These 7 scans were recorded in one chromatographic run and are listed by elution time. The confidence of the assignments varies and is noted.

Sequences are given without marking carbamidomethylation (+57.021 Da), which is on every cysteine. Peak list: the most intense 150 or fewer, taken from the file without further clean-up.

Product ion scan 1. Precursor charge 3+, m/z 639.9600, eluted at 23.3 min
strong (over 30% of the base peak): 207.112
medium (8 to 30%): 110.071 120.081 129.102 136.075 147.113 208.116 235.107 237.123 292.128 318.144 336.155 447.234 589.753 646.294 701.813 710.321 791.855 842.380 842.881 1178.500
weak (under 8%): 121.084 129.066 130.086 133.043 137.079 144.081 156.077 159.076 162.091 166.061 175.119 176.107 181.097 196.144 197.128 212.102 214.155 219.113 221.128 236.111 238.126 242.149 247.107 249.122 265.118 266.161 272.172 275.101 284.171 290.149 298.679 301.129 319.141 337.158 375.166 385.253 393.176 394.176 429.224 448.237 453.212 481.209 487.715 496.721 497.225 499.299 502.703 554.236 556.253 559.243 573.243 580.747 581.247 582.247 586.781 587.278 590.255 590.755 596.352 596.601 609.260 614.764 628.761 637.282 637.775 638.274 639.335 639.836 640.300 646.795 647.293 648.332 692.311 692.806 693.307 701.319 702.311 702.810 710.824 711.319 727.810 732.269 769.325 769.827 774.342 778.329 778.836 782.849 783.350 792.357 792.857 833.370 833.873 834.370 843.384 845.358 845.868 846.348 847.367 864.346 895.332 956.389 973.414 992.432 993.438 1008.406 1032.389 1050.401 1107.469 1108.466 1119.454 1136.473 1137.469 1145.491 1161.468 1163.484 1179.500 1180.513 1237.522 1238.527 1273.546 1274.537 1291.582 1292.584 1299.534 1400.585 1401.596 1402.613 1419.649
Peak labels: 147.113 y1 +K, 284.171 y2 +H, 447.234 y3 +Y, 992.432 y7, 496.721 y7(2+), 1107.469 y8 +D, 554.236 y8(2+), 1178.500 y9 +A, 589.753 y9(2+), 1291.582 y10 +I, 646.294 y10(2+), 1419.649 y11 +Q, 710.321 y11(2+), 791.855 y12(2+) +Y, 842.380 y13(2+) +T, 235.107 b2 +SF, 336.155 b3 +T, 129.102 y1-H2O, 130.086 y1-NH3, 266.161 y2-H2O, 429.224 y3-H2O, 487.715 y7-H2O(2+), 1161.468 y9-NH3, 580.747 y9-H2O(2+), 637.775 y10-NH3(2+), 701.319 y11-H2O(2+), 701.813 y11-NH3(2+), 782.849 y12-H2O(2+), 833.370 y13-H2O(2+), 833.873 y13-NH3(2+), 318.144 b3-H2O, 481.209 b4-H2O, 609.260 b5-H2O, 207.112 a2, 214.155 QI-CO internal, 221.128 FT-CO internal, 237.123 TY-CO internal, 242.149 QI internal, 247.107 TY-H2O internal, 249.122 FT internal, 265.118 TY internal, 292.128 YQ internal, 301.129 YH internal, 375.166 TYQ-H2O internal, 393.176 TYQ internal, 110.071 imm(H), 120.081 imm(F), 133.043 imm(C(cam)), 136.075 imm(Y), 121.084 imm(F) M+1, 137.079 imm(Y) M+1, 208.116 a2 M+1, 236.111 b2 M+1, 238.126 TY-CO internal M+1, 337.158 b3 M+1, 394.176 TYQ internal M+1, 448.237 y3 M+1, 497.225 y7(2+) M+1, 581.247 y9-H2O(2+) M+1, 590.255 y9(2+) M+1, 590.755 y9(2+) M+2, 638.274 y10-NH3(2+) M+1, 646.795 y10(2+) M+1, 647.293 y10(2+) M+2, 702.311 y11-NH3(2+) M+1, 702.810 y11-NH3(2+) M+2, 710.824 y11(2+) M+1, 711.319 y11(2+) M+2, 783.350 y12-H2O(2+) M+1, 792.357 y12(2+) M+1, 792.857 y12(2+) M+2, 834.370 y13-NH3(2+) M+1, 842.881 y13(2+) M+1, 843.384 y13(2+) M+2, 993.438 y7 M+1, 1108.466 y8 M+1, 1179.500 y9 M+1, 1180.513 y9 M+2, 1292.584 y10 M+1
Interpretation: SFTYQIADCNRDYHK (prob. 90%)

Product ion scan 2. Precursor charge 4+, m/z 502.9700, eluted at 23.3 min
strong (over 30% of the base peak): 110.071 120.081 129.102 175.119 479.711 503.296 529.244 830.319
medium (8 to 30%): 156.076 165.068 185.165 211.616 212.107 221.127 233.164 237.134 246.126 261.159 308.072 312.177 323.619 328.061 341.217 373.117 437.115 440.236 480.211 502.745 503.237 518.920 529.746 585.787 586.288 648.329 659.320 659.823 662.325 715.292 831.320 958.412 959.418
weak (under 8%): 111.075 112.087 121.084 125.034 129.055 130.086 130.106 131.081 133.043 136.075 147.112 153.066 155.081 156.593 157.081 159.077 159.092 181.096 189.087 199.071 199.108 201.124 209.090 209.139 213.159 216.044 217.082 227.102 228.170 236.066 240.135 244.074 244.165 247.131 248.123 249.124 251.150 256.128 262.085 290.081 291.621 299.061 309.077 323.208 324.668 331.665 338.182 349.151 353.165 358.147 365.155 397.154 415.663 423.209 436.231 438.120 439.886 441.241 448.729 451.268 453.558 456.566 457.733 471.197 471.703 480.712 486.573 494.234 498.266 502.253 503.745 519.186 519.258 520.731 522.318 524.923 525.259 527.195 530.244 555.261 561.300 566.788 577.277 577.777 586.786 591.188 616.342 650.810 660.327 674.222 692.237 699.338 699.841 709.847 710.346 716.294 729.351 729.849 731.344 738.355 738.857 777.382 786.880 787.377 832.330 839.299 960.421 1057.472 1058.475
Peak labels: 175.119 y1 +R, 312.177 y2 +H, 156.593 y2(2+), 440.236 y3 +Q, 555.261 y4 +D, 715.292 y5 +C, 358.147 y5(2+), 830.319 y6 +D, 415.663 y6(2+), 958.412 y7 +K, 479.711 y7(2+), 1057.472 y8 +V, 529.244 y8(2+), 353.165 y8(3+), 585.787 y9(2+) +L, 659.320 y10(2+) +F, 439.886 y10(3+), 709.847 y11(2+) +T, 738.355 y12(2+) +G, 786.880 y13(2+) +P, 524.923 y13(3+), 308.072 b2 +M[Oxidation]C, 437.115 b3 +E, 591.188 b5 +PG, 692.237 b6 +T, 839.299 b7 +F, 423.209 y3-NH3, 212.107 y3-NH3(2+), 471.197 y7-NH3(2+), 520.731 y8-NH3(2+), 577.277 y9-NH3(2+), 650.810 y10-NH3(2+), 729.351 y12-H2O(2+), 244.074 b2-CH4SO, 373.117 b3-CH4SO, 674.222 b6-H2O, 131.081 GT-CO internal, 155.081 PG internal, 159.077 GT internal, 185.165 LV-CO internal, 199.108 EP-CO internal, 209.090 EP-H2O internal, 213.159 LV internal, 221.127 TF-CO internal, 227.102 EP internal, 228.170 VK internal, 233.164 FL-CO internal, 249.124 TF internal, 256.128 PGT internal, 261.159 FL internal, 262.085 CE-CO internal, 290.081 CE internal, 519.186 KDCD internal, 110.071 imm(H), 112.087 imm(R-NH3), 120.081 imm(F), 133.043 imm(C(cam)), 111.075 imm(H) M+1, 121.084 imm(F) M+1, 309.077 b2 M+1, 438.120 b3 M+1, 441.241 y3 M+1, 471.703 y7-NH3(2+) M+1, 480.211 y7(2+) M+1, 480.712 y7(2+) M+2, 525.259 y13(3+) M+1, 529.746 y8(2+) M+1, 530.244 y8(2+) M+2, 577.777 y9-NH3(2+) M+1, 586.288 y9(2+) M+1, 586.786 y9(2+) M+2, 659.823 y10(2+) M+1, 660.327 y10(2+) M+2, 710.346 y11(2+) M+1, 716.294 y5 M+1, 729.849 y12-H2O(2+) M+1, 738.857 y12(2+) M+1, 787.377 y13(2+) M+1, 831.320 y6 M+1, 832.330 y6 M+2, 959.418 y7 M+1, 960.421 y7 M+2, 1058.475 y8 M+1
Interpretation: M[Oxidation]CEPGTFLVKDCDQHR (prob. 90%)

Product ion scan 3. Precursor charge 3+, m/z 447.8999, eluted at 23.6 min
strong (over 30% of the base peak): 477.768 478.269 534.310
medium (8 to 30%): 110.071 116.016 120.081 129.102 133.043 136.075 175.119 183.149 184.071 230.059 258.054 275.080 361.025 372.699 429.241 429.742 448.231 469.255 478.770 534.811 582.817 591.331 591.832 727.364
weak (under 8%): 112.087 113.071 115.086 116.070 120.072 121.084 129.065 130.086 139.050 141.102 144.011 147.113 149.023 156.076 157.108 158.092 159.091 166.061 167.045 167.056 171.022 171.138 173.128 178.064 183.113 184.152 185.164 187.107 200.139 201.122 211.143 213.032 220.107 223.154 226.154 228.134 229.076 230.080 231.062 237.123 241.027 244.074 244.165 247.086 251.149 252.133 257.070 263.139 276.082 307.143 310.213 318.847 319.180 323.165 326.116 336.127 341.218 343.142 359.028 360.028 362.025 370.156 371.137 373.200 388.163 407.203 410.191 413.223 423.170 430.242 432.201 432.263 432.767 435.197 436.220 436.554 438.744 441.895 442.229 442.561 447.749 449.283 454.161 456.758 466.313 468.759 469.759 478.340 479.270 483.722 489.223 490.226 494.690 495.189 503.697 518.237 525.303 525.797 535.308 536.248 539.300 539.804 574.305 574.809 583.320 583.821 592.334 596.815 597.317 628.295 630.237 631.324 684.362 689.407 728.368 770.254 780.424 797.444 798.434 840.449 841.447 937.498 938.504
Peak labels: 175.119 y1 +R, 432.201 y3 +PC, 489.223 y4 +G, 323.165 y5(2+) +R, 372.699 y6(2+) +V, 429.241 y7(2+) +I, 477.768 y8(2+) +P, 318.847 y8(3+), 534.310 y9(2+) +L, 591.331 y10(2+) +N, 275.080 b2 +CN, 388.163 b3 +L, 157.108 y1-H2O, 158.092 y1-NH3, 628.295 y5-NH3, 727.364 y6-NH3, 840.449 y7-NH3, 937.498 y8-NH3, 469.255 y8-NH3(2+), 525.797 y9-NH3(2+), 582.817 y10-NH3(2+), 257.070 b2-H2O, 258.054 b2-NH3, 370.156 b3-H2O, 371.137 b3-NH3, 133.043 a1, 247.086 a2, 441.895 precursor-H2O(3+), 183.149 LP-CO internal, 200.139 NL-CO internal, 211.143 LP internal, 228.134 NL internal, 310.213 PIV internal, 466.313 PIVR internal, 112.087 imm(R-NH3), 184.152 LP-CO internal M+1, 276.082 b2 M+1, 319.180 y8(3+) M+1, 373.200 y6(2+) M+1, 429.742 y7(2+) M+1, 430.242 y7(2+) M+2, 442.229 precursor-H2O(3+) M+1, 442.561 precursor-H2O(3+) M+2, 469.759 y8-NH3(2+) M+1, 478.269 y8(2+) M+1, 478.770 y8(2+) M+2, 479.270 y8(2+) M+3, 490.226 y4 M+1, 534.811 y9(2+) M+1, 535.308 y9(2+) M+2, 583.320 y10-NH3(2+) M+1, 583.821 y10-NH3(2+) M+2, 591.832 y10(2+) M+1, 592.334 y10(2+) M+2, 728.368 y6-NH3 M+1, 841.447 y7-NH3 M+1, 938.504 y8-NH3 M+1
Interpretation: CNLPIVRGPCR (prob. 99%)

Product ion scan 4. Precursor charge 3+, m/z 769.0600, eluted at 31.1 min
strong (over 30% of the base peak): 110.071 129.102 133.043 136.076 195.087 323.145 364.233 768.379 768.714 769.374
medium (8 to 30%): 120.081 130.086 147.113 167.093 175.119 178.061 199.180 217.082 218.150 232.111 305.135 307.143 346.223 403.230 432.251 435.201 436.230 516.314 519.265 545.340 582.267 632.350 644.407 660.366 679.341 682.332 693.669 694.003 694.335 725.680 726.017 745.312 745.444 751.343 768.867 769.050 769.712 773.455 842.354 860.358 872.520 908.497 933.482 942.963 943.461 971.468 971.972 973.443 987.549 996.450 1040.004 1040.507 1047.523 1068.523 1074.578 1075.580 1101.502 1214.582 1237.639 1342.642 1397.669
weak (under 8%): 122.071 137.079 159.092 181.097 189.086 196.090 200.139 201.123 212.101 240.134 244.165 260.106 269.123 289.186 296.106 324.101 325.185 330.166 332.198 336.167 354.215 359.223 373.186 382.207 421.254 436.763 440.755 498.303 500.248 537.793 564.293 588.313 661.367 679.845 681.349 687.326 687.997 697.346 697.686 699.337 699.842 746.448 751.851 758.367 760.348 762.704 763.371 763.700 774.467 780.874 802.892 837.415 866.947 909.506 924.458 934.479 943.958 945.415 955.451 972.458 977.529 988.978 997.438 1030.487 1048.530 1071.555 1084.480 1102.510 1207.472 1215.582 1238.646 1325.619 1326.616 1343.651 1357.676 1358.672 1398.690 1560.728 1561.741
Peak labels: 147.113 y1 +K, 218.150 y2 +A, 289.186 y3 +A, 403.230 y4 +N, 516.314 y5 +L, 644.407 y6 +K, 773.455 y7 +E, 872.520 y8 +V, 436.763 y8(2+), 987.549 y9 +D, 1074.578 y10 +S, 537.793 y10(2+), 1237.639 y11 +Y, 1397.669 y12 +C, 699.337 y12(2+), 1560.728 y13 +Y, 780.874 y13(2+), 837.415 y14(2+) +L, 942.963 y16(2+) +PN, 971.468 y17(2+) +G, 1040.004 y18(2+) +H, 693.669 y18(3+), 364.233 b3 +LIH, 421.254 b4 +G, 632.350 b6 +PN, 908.497 b8 +LY, 1068.523 b9 +C, 129.102 y1-H2O, 130.086 y1-NH3, 200.139 y2-H2O, 201.123 y2-NH3, 346.223 b3-H2O, 199.180 a2, 167.093 HG-CO internal, 195.087 HG internal, 212.101 PN internal, 269.123 GPN internal, 296.106 YC-CO internal, 324.101 YC internal, 325.185 PNL internal, 382.207 GPNL internal, 110.071 imm(H), 133.043 imm(C(cam)), 136.076 imm(Y), 137.079 imm(Y) M+1, 196.090 HG internal M+1, 694.003 y18(3+) M+1, 694.335 y18(3+) M+2, 699.842 y12(2+) M+1, 909.506 b8 M+1, 943.461 y16(2+) M+1, 943.958 y16(2+) M+2, 971.972 y17(2+) M+1, 1040.507 y18(2+) M+1, 1075.580 y10 M+1, 1238.646 y11 M+1, 1561.741 y13 M+1
Interpretation: LIHGPNLYCYSDVEKLNAAK (prob. 99%)

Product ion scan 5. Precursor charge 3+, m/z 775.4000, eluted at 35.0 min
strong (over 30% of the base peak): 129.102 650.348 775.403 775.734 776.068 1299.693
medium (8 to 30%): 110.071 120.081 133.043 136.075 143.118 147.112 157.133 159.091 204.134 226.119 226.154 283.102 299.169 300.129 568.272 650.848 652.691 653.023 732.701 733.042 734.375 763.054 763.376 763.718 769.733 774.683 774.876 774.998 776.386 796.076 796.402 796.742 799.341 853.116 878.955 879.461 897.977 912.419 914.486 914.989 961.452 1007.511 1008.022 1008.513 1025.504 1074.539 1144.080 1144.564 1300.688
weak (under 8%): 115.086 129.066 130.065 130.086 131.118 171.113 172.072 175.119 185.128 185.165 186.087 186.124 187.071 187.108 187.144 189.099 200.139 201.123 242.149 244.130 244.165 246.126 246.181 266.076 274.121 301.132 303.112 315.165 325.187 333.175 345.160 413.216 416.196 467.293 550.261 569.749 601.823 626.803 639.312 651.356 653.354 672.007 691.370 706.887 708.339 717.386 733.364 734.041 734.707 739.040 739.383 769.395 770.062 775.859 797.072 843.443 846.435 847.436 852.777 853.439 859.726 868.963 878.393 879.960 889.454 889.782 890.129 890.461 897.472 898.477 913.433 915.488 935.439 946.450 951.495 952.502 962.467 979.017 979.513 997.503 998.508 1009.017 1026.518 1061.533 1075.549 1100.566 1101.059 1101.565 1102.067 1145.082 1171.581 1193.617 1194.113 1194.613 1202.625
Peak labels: 147.112 y1 +K, 204.134 y2 +G, 333.175 y3 +E, 717.386 y6 +LRD, 846.435 y7 +E, 961.452 y8 +D, 1074.539 y9 +L, 1202.625 y10 +K, 601.823 y10(2+), 1299.693 y11 +P, 650.348 y11(2+), 706.887 y12(2+) +L, 843.443 y14(2+) +CL, 878.955 y15(2+) +A, 914.486 y16(2+) +A, 568.272 b6, 639.312 b7 +A, 799.341 b8 +C, 912.419 b9 +L, 1025.504 b10 +L, 129.102 y1-H2O, 130.086 y1-NH3, 186.124 y2-H2O, 187.108 y2-NH3, 315.165 y3-H2O, 550.261 b6-H2O, 1007.511 b10-H2O, 226.119 a3, 769.395 precursor-H2O(3+), 775.403 precursor(3+), 303.112 AAC internal, 345.160 ACL internal, 416.196 AACL internal, 133.043 imm(C(cam)), 650.848 y11(2+) M+1, 769.733 precursor-H2O(3+) M+1, 770.062 precursor-H2O(3+) M+2, 775.734 precursor(3+) M+1, 776.068 precursor(3+) M+2, 847.436 y7 M+1, 879.461 y15(2+) M+1, 879.960 y15(2+) M+2, 914.989 y16(2+) M+1, 915.488 y16(2+) M+2, 1008.513 b10-H2O M+1, 1075.549 y9 M+1, 1300.688 y11 M+1
Interpretation: [Gln->pyro-Glu]-QAADKAACLLPKLDELRDEGK (prob. 99%)

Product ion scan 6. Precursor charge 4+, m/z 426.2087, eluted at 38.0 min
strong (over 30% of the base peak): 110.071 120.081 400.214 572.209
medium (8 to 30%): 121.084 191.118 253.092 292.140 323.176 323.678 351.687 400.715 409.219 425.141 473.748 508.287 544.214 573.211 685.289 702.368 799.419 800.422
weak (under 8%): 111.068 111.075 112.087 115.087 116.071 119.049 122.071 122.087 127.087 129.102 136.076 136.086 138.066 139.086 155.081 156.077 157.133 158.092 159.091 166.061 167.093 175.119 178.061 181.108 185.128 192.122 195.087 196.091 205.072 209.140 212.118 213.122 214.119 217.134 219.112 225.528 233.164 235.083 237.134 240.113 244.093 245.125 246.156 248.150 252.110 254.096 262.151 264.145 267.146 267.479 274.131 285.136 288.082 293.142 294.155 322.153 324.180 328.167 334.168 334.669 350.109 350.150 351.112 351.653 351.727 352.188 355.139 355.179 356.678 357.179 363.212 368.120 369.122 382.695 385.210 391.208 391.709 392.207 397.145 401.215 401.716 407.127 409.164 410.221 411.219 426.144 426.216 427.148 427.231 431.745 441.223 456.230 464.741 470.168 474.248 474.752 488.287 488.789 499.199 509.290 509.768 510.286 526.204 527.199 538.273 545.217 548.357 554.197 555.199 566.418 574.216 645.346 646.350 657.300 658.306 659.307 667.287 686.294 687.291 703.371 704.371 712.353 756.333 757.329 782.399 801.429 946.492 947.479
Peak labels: 175.119 y1 +R, 262.151 y2 +S, 409.219 y3 +F, 508.287 y4 +V, 645.346 y5 +H, 323.176 y5(2+), 702.368 y6 +G, 351.687 y6(2+), 799.419 y7 +P, 400.214 y7(2+), 267.146 y7(3+), 946.492 y8 +F, 473.748 y8(2+), 253.092 b2 +HD, 368.120 b3 +D, 572.209 b5 +GF, 685.289 b6 +L, 756.333 b7 +A, 158.092 y1-NH3, 245.125 y2-NH3, 391.208 y3-H2O, 782.399 y7-NH3, 464.741 y8-H2O(2+), 235.083 b2-H2O, 350.109 b3-H2O, 407.127 b4-H2O, 554.197 b5-H2O, 667.287 b6-H2O, 544.214 a5, 657.300 a6, 127.087 PG-CO internal, 155.081 PG internal, 157.133 LA-CO internal, 167.093 GH-CO internal, 185.128 LA internal, 191.118 AF-CO internal, 195.087 GH internal, 209.140 HV-CO internal, 219.112 AF internal, 237.134 HV internal, 288.082 DDG internal, 292.140 PGH internal, 294.155 GHV internal, 441.223 GHVF internal, 538.273 PGHVF internal, 110.071 imm(H), 112.087 imm(R-NH3), 120.081 imm(F), 111.075 imm(H) M+1, 121.084 imm(F) M+1, 122.087 imm(F) M+2, 192.122 AF-CO internal M+1, 196.091 GH internal M+1, 254.096 b2 M+1, 267.479 y7(3+) M+1, 293.142 PGH internal M+1, 323.678 y5(2+) M+1, 324.180 y5(2+) M+2, 351.112 b3-H2O M+1, 352.188 y6(2+) M+1, 369.122 b3 M+1, 400.715 y7(2+) M+1, 401.215 y7(2+) M+2, 401.716 y7(2+) M+3, 410.221 y3 M+1, 474.248 y8(2+) M+1, 474.752 y8(2+) M+2, 509.290 y4 M+1, 545.217 a5 M+1, 555.199 b5-H2O M+1, 573.211 b5 M+1, 574.216 b5 M+2, 646.350 y5 M+1, 658.306 a6 M+1, 659.307 a6 M+2, 686.294 b6 M+1, 687.291 b6 M+2, 703.371 y6 M+1, 704.371 y6 M+2, 800.422 y7 M+1, 801.429 y7 M+2
Interpretation: HDDGFLAFPGHVFSR (prob. 99%)

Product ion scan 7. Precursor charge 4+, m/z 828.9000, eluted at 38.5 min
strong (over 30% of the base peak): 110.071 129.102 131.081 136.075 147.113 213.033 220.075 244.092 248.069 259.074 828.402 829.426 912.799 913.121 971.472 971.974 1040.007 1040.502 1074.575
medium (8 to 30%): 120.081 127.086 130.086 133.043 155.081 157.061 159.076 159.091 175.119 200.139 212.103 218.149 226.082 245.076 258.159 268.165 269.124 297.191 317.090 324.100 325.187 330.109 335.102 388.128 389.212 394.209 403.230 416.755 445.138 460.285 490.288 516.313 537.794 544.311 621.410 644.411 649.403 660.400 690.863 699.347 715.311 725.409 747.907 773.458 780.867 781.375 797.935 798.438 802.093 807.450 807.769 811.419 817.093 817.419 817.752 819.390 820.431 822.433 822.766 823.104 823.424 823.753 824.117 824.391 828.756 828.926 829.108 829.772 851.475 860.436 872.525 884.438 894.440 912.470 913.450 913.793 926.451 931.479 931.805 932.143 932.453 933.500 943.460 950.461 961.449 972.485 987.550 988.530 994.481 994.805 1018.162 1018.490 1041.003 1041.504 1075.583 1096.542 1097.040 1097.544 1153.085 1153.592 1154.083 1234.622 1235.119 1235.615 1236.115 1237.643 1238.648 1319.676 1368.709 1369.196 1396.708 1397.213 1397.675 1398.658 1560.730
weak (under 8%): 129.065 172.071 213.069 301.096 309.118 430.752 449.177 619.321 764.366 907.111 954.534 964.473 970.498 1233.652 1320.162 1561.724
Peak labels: 147.113 y1 +K, 218.149 y2 +A, 403.230 y4 +NA, 516.313 y5 +L, 644.411 y6 +K, 773.458 y7 +E, 872.525 y8 +V, 987.550 y9 +D, 1074.575 y10 +S, 537.794 y10(2+), 1237.643 y11 +Y, 619.321 y11(2+), 1397.675 y12 +C, 699.347 y12(2+), 1560.730 y13 +Y, 780.867 y13(2+), 894.440 y15(2+) +NL, 971.472 y17(2+) +GP, 1040.007 y18(2+) +H, 1096.542 y19(2+) +I, 1153.085 y20(2+) +L, 1234.622 y21(2+) +Y, 823.424 y21(3+), 1319.676 y23(2+) +GL, 912.470 y24(3+) +P, 1396.708 y25(2+) +G, 931.479 y25(3+), 248.069 b2 +SC, 335.102 b3 +S, 129.102 y1-H2O, 130.086 y1-NH3, 200.139 y2-H2O, 317.090 b3-H2O, 388.128 b4-H2O, 220.075 a2, 824.391 precursor-H2O(4+), 127.086 GP-CO internal, 131.081 SA-CO internal, 155.081 GP internal, 159.076 SA internal, 212.103 PN internal, 244.092 AN[Deamidated]G internal, 268.165 PGL internal, 269.124 GPN internal, 324.100 YC internal, 325.187 PNL internal, 544.311 PGLYL internal, 110.071 imm(H), 133.043 imm(C(cam)), 136.075 imm(Y), 781.375 y13(2+) M+1, 823.753 y21(3+) M+1, 912.799 y24(3+) M+1, 971.974 y17(2+) M+1, 972.485 y17(2+) M+2, 1040.502 y18(2+) M+1, 1041.003 y18(2+) M+2, 1041.504 y18(2+) M+3, 1075.583 y10 M+1, 1097.040 y19(2+) M+1, 1097.544 y19(2+) M+2, 1153.592 y20(2+) M+1, 1235.119 y21(2+) M+1, 1235.615 y21(2+) M+2, 1236.115 y21(2+) M+3, 1238.648 y11 M+1, 1397.213 y25(2+) M+1, 1561.724 y13 M+1
Interpretation: SCSAN[Deamidated]GPGLYLIHGPNLYCYSDVEKLNAAK (prob. 60%); SCSANGPGLYLIHGPNLYCYSDVEKLNAAK via the M+1 peak (prob. 40%)

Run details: Derived from Homo sapiens. Experimental condition: material: urine; clinical group: healthy; extract: protein fraction (ultrafiltration retentate, digested); fraction: fraction 7-9; method: LC-MS/MS, Q Exactive. MS/MS fragmentation: HCD.